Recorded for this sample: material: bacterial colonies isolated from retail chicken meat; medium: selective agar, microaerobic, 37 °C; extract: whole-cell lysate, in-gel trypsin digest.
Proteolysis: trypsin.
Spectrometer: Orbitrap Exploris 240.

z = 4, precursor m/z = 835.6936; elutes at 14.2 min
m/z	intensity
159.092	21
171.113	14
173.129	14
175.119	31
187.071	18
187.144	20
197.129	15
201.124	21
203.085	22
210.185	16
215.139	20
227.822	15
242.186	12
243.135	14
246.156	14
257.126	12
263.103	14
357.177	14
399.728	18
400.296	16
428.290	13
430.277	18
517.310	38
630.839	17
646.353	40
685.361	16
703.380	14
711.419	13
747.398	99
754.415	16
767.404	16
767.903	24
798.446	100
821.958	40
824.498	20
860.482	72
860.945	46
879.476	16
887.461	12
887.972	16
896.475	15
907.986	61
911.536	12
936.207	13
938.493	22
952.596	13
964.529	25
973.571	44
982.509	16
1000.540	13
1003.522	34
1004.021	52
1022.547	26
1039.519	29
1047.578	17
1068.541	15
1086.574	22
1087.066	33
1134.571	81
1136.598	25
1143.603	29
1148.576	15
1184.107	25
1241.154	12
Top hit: VRVQEVLKQFYNAESVDFDVLLTESALAR
Confidence: very high, 99%
Error: -1.7 ppm
Matched intensity: 40%
Interpreted peaks:
747.398	y7
1134.571	b19++
860.482	y8
1004.021	b17++ isotope
973.571	y9
646.353	y6
517.310	y5
1003.522	b17++
175.119	y1
1184.107	b20++
824.498	b7
430.277	y4
1068.541	b18-NH3++
896.475	b15++
246.156	y2
357.177	int(VQE)
952.596	b8
711.419	b6
887.461	b15-H2O++